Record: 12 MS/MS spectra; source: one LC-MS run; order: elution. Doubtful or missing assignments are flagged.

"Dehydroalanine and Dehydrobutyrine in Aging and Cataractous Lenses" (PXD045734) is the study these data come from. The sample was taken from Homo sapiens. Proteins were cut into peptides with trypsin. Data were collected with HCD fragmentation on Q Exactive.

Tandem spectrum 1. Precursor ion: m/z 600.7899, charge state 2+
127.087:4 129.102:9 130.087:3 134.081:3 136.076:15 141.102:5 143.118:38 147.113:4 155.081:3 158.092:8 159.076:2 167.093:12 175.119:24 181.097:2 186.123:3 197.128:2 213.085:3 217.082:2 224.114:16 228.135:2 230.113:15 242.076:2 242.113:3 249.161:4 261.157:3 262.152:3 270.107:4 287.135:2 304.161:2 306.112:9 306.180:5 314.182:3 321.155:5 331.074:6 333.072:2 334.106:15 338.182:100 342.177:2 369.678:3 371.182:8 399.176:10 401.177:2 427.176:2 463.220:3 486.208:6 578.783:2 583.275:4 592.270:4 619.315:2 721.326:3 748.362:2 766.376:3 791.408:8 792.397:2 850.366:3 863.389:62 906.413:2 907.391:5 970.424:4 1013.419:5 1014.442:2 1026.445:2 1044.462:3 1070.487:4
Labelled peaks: y1 +R 175.119, y2 +Y 338.182, y5²⁺ +RED 369.678, b3 +(+57.02)-LYE 463.220, b4 +R 619.315, b5 +E 748.362, b6 +D 863.389, b7 +Y 1026.445, y1-NH3 158.092, y2-NH3 321.155, y5-NH3 721.326, y6-NH3 850.366, y7-NH3 1013.419, a1 143.118, a2 306.180, p-NH3²⁺ 592.270, internal RED 401.177, imm. Y 136.076
Ranked matches:
- (+57.02)-LYEREDYR: more likely than not

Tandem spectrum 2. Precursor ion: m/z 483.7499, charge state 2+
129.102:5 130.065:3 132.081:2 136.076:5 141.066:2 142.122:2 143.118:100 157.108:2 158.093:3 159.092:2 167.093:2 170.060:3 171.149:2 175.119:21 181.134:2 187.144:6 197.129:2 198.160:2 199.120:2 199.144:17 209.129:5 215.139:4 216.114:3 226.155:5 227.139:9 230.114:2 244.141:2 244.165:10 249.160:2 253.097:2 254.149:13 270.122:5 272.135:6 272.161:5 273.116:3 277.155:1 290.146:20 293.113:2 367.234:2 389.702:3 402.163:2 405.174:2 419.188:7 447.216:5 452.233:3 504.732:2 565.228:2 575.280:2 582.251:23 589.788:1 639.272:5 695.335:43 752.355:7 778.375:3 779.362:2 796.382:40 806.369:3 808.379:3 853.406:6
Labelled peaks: y1 +R 175.119, y2 +D 290.146, y3 +E 419.188, y4 +Y 582.251, y5 +L 695.335, y6 +T 796.382, b2 +(+57.02)-IT 272.161, y1-H2O 157.108, y1-NH3 158.093, y2-H2O 272.135, y2-NH3 273.116, y3-NH3 402.163, y4-NH3 565.228, y6-H2O 778.375, y6-NH3 779.362, b2-H2O 254.149, b3-H2O 367.234, a1 143.118, a2 244.165, internal TL-CO 187.144, internal TL-H2O 197.129, internal TL 215.139, internal LY-CO 249.160, internal LY 277.155, internal YE 293.113, imm. Y 136.076
Ranked matches:
- (+57.02)-ITLYEDR: more likely than not

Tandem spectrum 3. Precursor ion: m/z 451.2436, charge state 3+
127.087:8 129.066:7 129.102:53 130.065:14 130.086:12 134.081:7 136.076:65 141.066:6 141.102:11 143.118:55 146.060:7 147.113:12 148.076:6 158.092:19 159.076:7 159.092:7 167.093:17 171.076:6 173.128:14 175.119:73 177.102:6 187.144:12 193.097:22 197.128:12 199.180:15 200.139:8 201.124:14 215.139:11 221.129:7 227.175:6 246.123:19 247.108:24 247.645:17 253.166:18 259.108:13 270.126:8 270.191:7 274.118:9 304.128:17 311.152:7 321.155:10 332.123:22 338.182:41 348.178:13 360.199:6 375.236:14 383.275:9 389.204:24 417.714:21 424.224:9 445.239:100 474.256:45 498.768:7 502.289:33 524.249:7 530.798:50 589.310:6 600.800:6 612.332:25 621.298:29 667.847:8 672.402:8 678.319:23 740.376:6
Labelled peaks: y1 +R 175.119, y2 +Y 338.182, y3 +E(+57.02) 524.249, y5 +PG 678.319, y6²⁺ +R 417.714, y7²⁺ +L 474.256, y8²⁺ +L 530.798, y9²⁺ +Y 612.332, y1-NH3 158.092, y2-NH3 321.155, b2-H2O 274.118, b8-H2O²⁺ 498.768, p-H2O³⁺ 445.239, internal LL-CO 199.180, internal LL 227.175, internal LR 270.191, internal LLR 383.275, imm. Y 136.076
Ranked matches:
- QYLLRPGE(+57.02)YR: about even

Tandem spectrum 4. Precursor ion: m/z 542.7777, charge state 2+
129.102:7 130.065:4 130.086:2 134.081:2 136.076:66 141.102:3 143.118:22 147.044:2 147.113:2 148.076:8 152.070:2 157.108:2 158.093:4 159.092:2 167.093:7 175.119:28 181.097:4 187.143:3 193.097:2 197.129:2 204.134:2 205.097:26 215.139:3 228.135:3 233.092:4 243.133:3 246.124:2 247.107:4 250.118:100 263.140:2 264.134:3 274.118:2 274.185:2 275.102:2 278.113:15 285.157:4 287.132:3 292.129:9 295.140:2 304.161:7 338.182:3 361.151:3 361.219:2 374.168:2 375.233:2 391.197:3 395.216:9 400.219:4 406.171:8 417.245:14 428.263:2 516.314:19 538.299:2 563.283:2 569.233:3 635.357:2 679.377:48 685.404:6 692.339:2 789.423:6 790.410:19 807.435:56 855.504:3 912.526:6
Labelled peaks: y1 +R 175.119, y2 +E 304.161, y3 +L 417.245, y4 +V 516.314, y5 +Y 679.377, y6 +Q 807.435, b2 +(+57.02)-GY 278.113, b3 +Q 406.171, b4 +Y 569.233, y1-H2O 157.108, y1-NH3 158.093, y2-NH3 287.132, y3-NH3 400.219, y6-H2O 789.423, y6-NH3 790.410, y6-H2O²⁺ 395.216, a2 250.118, internal LE-CO 215.139, internal LE 243.133, internal YV 263.140, internal YQ-CO 264.134, internal YQ 292.129, internal QYV 391.197, imm. Y 136.076
Ranked matches:
- (+57.02)-GYQYVLER: more likely than not

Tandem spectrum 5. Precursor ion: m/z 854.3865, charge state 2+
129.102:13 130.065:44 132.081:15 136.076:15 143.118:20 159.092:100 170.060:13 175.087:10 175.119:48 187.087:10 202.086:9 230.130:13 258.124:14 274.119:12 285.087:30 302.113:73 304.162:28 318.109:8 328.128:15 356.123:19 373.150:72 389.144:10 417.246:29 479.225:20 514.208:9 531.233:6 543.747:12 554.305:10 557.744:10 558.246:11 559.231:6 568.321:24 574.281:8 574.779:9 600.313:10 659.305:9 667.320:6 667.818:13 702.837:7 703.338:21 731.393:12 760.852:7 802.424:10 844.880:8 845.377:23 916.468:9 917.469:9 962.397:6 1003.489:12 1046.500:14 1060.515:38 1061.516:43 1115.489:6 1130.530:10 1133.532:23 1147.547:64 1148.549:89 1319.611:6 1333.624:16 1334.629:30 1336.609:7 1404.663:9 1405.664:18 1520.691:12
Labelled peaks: y1 +R 175.119, y2 +E 304.162, y3 +I 417.246, y4 +H 554.305, y9 1046.500, y10 +S 1133.532, b2 +WD 302.113, b3 +A 373.150, y11-H2O²⁺ 659.305, a2 274.119, p-H2O²⁺ 845.377, internal DAW(+15.99) 389.144, imm. Y 136.076, imm. W 159.092
Ranked matches:
- WDAW(+15.99)SGSNAYHIER: more likely than not

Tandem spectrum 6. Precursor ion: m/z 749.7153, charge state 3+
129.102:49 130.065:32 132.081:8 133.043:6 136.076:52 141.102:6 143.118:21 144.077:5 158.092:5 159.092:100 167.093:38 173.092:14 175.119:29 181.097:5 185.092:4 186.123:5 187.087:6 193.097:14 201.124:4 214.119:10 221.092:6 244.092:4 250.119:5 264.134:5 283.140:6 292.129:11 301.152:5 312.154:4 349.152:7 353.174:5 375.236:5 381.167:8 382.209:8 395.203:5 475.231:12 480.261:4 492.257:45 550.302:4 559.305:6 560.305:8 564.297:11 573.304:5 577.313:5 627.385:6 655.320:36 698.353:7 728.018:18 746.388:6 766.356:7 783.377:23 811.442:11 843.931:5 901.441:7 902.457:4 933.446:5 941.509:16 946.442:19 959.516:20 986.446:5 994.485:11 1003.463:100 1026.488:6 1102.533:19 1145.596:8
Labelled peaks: y1 +R 175.119, y3 +GY 395.203, y4 +P 492.257, y5 +Y 655.320, y6 +Q 783.377, y7 +Y 946.442, y8 +G 1003.463, y9 +V 1102.533, b2 +(+57.02)-VG 214.119, b3 +S 301.152, b6 +VKV 627.385, b10 959.516, b10²⁺ 480.261, b11 +W 1145.596, b11²⁺ 573.304, y1-NH3 158.092, y4-NH3 475.231, y6-NH3 766.356, y8-NH3 986.446, b3-H2O 283.140, b4-H2O 382.209, b10-H2O 941.509, b11-H2O²⁺ 564.297, a1 129.102, a2 186.123, internal GY-CO 193.097, internal GY 221.092, internal YQ-CO 264.134, internal YQ 292.129, internal GYQ 349.152, imm. Y 136.076, imm. W 159.092
Ranked matches:
- (+57.02)-VGSVKVSSGTWVGYQYPGYR: more likely than not

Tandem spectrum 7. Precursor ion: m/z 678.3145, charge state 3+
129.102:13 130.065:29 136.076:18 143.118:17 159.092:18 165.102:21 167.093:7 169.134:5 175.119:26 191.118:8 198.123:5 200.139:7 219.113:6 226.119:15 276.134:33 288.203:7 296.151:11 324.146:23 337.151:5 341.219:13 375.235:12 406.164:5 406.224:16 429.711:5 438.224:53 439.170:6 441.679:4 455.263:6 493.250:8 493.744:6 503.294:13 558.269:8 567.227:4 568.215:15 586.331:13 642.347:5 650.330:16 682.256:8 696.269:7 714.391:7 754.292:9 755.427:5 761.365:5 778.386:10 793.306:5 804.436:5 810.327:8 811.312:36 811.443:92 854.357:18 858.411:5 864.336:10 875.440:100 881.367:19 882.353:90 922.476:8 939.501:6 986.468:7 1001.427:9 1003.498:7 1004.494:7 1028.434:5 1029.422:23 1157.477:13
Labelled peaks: y1 +R 175.119, y2 +L 288.203, y3 +S 375.235, y4 +Q 503.294, y5 +M(+15.99) 650.330, y6 +Q 778.386, y7 +P 875.440, y7²⁺ 438.224, y8 +Q 1003.498, b2 +HW 324.146, b3 +N(+0.98) 439.170, b4 +E 568.215, b5 +W 754.292, b6 +G 811.312, b6²⁺ 406.164, b7 +A 882.353, b7²⁺ 441.679, b8 +F 1029.422, b9 +Q 1157.477, y5-CH4SO 586.331, y6-CH4SO 714.391, y6-NH3 761.365, y7-CH4SO 811.443, y7-NH3 858.411, y7-CH4SO²⁺ 406.224, y7-NH3²⁺ 429.711, y8-CH4SO 939.501, y8-NH3 986.468, y8-H2O²⁺ 493.250, y8-NH3²⁺ 493.744, b6-H2O 793.306, b7-H2O 864.336, a2 296.151, a7 854.357, a8 1001.427, internal AF-CO 191.118, internal QP-CO 198.123, internal AF 219.113, internal QP 226.119, internal FQ 276.134, imm. W 159.092, y8 M+1 1004.494
Ranked matches:
- HWN(+0.98)EWGAFQPQM(+15.99)QSLR with an M+1 precursor: highly likely
Calculated monoisotopic mass: 2030.9057 Da; Backbone bonds with an ion: 14 of 15; Source protein: Beta-crystallin B1 (CRYBB1, P53674)

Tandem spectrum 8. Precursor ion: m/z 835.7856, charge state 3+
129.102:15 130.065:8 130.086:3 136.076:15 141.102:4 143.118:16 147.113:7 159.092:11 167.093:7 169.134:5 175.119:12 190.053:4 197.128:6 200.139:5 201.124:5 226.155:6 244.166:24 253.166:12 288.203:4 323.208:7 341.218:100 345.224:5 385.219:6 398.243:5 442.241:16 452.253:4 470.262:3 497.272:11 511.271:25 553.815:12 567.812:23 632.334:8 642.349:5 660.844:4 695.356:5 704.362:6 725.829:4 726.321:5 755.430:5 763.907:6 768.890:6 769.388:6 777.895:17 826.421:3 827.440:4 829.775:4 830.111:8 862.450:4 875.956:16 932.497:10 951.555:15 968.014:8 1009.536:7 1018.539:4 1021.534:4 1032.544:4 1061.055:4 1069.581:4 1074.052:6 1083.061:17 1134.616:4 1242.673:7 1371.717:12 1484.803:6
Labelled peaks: y1 +K 147.113, y2 +P 244.166, y3 +P 341.218, y4 +E 470.262, y6 +AT 642.349, y7 +L 755.430, y9 +PV 951.555, y12 +GSF 1242.673, y13 +E 1371.717, y14 +L 1484.803, y18²⁺ 1061.055, b3 +LRD 385.219, b7 1021.534, b7²⁺ 511.271, b8 +L 1134.616, b8²⁺ 567.812, b9²⁺ +E 632.334, b10²⁺ +G 660.844, b11²⁺ +S 704.362, b12²⁺ +F 777.895, b13²⁺ +P 826.421, b14²⁺ +V 875.956, b15²⁺ +L 932.497, b16²⁺ +A 968.014, b17²⁺ +T 1018.539, b18²⁺ +E 1083.061, y1-H2O 129.102, y1-NH3 130.086, y2-H2O 226.155, y3-H2O 323.208, y4-H2O 452.253, b2-NH3 253.166, b11-H2O²⁺ 695.356, b12-H2O²⁺ 768.890, b12-NH3²⁺ 769.388, b17-H2O²⁺ 1009.536, b18-H2O²⁺ 1074.052, p-H2O³⁺ 829.775, p-NH3³⁺ 830.111, internal PV-CO 169.134, internal PV 197.128, imm. W 159.092
Ranked matches:
- LRDKQWH(+57.02)LEGSFPVLATEPPK: more likely than not

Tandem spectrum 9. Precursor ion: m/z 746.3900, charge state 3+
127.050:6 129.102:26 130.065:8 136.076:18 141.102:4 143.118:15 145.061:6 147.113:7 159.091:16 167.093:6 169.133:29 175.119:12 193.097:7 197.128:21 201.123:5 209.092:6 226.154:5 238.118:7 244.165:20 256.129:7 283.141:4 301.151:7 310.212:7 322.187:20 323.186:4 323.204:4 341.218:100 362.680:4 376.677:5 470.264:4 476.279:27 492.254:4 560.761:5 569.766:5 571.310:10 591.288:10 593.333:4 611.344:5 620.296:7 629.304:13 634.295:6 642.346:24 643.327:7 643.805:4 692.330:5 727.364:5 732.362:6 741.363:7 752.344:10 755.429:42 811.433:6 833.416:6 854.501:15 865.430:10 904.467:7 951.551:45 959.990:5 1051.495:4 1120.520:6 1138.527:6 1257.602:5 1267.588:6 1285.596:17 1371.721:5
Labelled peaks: y1 +K 147.113, y2 +P 244.165, y3 +P 341.218, y4 +E 470.264, y5 +T 571.310, y6 +A 642.346, y7 +L 755.429, y8 +V 854.501, y9 +P 951.551, y9²⁺ 476.279, y11²⁺ +SF 593.333, y13 +EG 1371.721, y15²⁺ +HL 811.433, y16²⁺ +W 904.467, y1-H2O 129.102, y2-H2O 226.154, y17-NH3²⁺ 959.990, internal GS-H2O 127.050, internal GS 145.061, internal PV-CO 169.133, internal PV 197.128, internal PVL 310.212, internal PVLATE 611.344, imm. W 159.091
Ranked matches:
- DK(+58.01)QWHLEGSFPVLATEPPK: about even

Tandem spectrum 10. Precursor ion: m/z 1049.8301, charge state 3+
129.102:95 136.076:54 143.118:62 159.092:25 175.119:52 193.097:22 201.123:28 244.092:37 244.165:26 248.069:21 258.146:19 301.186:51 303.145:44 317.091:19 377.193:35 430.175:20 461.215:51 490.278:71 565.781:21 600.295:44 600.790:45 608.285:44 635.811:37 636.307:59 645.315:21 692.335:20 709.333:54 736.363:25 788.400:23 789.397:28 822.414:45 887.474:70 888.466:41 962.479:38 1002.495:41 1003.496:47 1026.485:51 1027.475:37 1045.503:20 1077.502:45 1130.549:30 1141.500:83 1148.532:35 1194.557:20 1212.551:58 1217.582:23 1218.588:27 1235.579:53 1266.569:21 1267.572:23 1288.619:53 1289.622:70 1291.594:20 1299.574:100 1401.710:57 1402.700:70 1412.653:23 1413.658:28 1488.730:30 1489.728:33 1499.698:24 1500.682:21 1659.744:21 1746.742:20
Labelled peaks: y2 +PK 244.165, y3 +G 301.186, y4 +C(+57.02) 461.215, y5 +F 608.285, y6 +T 709.333, y7 +L 822.414, y9 +GM(+15.99) 1026.485, y10 +D 1141.500, y11 +A 1212.551, y12 +S 1299.574, y13 +L 1412.653, y14 +S 1499.698, y15 +C(+57.02) 1659.744, y16 +S 1746.742, b2 +(+57.02)-YR 377.193, b3 +L 490.278, b6 +PSN 788.400, b7 +V 887.474, b8 +D 1002.495, b9 +Q 1130.549, b9²⁺ 565.781, b10 +S 1217.582, b11 +A 1288.619, b12 +L 1401.710, b13 +S 1488.730, y1-H2O 129.102, y9-CH4SO 962.479, y10-CH4SO 1077.502, y11-CH4SO 1148.532, b10-H2O²⁺ 600.295, b10-NH3²⁺ 600.790, b11-H2O²⁺ 635.811, b11-NH3²⁺ 636.307, b13-NH3²⁺ 736.363, a1 193.097, internal LS 201.123, internal DQ 244.092, internal SC(+57.02) 248.069, imm. Y 136.076, b8 M+1 1003.496, b10 M+1 1218.588, b11 M+1 1289.622, y13 M+1 1413.658, b13 M+1 1489.728
Ranked matches:
- (+57.02)-YRLPSNVDQSALSC(+57.02)SLSADGM(+15.99)LTFC(+57.02)GPK: about even

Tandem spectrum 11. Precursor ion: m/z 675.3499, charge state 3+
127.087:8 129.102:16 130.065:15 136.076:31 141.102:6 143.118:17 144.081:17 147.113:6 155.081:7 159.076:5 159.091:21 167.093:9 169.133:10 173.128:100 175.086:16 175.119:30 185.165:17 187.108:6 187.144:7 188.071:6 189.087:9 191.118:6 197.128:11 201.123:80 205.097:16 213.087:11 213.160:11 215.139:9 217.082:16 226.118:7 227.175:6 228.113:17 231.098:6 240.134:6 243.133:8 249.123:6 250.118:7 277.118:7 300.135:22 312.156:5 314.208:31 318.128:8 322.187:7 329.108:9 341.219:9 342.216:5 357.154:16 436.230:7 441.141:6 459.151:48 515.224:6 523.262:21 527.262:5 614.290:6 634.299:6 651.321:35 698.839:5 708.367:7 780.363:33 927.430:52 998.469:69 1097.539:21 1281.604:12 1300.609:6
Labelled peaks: y1 +R 175.119, y2 +F 322.187, y3 +N 436.230, y4 +S 523.262, y5 +Q 651.321, y6 +E 780.363, y7 +F 927.430, y8 +A 998.469, y9 +V 1097.539, y11²⁺ +P(+15.99)W 698.839, b2 +SI 201.123, b3 +I 314.208, y5-NH3 634.299, a2 173.128, internal SA 159.076, internal IV-CO 185.165, internal VS 187.108, internal IV 213.160, internal II 227.175, internal FE-CO 249.123, internal FE 277.118, internal P(+15.99)W 300.135, internal GP(+15.99)W 357.154, imm. W 159.091
Ranked matches:
- SIIVSAGP(+15.99)WVAFEQSNFR: about even
- SIIVSAGPW(+15.99)VAFEQSNFR: less likely
Too few site-determining ions to place the modification firmly.

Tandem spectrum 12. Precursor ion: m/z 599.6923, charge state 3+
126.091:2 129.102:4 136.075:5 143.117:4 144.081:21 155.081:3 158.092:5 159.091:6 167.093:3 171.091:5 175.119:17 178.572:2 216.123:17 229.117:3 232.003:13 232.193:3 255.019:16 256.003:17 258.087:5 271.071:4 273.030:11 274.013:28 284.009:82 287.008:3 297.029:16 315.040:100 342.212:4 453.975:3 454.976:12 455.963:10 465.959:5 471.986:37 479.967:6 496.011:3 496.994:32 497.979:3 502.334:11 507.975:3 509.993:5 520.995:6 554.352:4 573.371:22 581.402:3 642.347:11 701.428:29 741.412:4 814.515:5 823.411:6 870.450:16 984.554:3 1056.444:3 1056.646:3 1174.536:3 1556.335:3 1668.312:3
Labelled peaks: y1 +R 175.119, y4 +TII 502.334, y5 +A 573.371, y6 +Q 701.428, y7 +I 814.515, y9 +EI 1056.646, b5 642.347, b6 +V 741.412, b7 +E 870.450, y1-NH3 158.092, y6-H2O²⁺ 342.212
Ranked matches:
- KE(+57.02)VEVVEIIQATIIR: less likely
- KEVE(+57.02)VVEIIQATIIR: less likely
- (+57.02)-KEVEVVEIIQATIIR: less likely
Too few site-determining ions to place the modification firmly.